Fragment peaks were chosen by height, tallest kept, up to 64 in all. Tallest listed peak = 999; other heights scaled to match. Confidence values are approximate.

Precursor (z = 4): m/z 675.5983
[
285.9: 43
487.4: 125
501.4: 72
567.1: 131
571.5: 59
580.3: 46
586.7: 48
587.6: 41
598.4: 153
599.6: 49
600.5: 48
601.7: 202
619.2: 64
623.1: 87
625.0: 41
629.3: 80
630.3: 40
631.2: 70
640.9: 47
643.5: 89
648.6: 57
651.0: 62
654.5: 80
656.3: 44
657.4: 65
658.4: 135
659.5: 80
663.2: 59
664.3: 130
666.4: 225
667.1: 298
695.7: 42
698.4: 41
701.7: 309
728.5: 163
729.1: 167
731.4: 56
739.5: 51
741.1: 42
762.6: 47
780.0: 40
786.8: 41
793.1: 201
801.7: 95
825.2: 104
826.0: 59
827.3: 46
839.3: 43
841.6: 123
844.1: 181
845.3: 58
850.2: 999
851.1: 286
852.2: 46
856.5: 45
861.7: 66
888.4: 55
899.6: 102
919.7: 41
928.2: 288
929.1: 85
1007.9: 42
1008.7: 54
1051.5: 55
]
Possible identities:
- GLKDAISC(+57.02)GVNEVAIFGAASETFSKK (confidence 99%)
Backbone bonds with an ion: 9 of 25; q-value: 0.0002; Order taken from the database: G1-L2, K3-I6, S7-C8, V13-A14, I15-S20, E21-K26
Peaks accounted for:
| m/z | ion |
|---|---|
| 739.5 | y6+ |
| 643.5 | y12++ |
| 728.5 | y14++ |
| 793.1 | y15++ |
| 850.2 | y16++ |
| 567.1 | y16+++ |
| 899.6 | y17++ |
| 928.2 | y18++ |
| 1051.5 | y20++ |
| 701.7 | y20+++ |
| 844.1 | y24+++ |
| 598.4 | b6+ |
| 623.1 | b12++ |
| 599.6 | b6+ isotope |

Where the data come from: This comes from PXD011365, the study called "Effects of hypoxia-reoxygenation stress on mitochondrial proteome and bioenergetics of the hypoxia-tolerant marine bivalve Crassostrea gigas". Derived from Magallana gigas. Sample details: material: gill mitochondria; extract: phosphoprotein-enriched mitochondrial proteins. The digestion used trypsin. Fragments were measured at unit resolution, so match them within 0.5 m/z.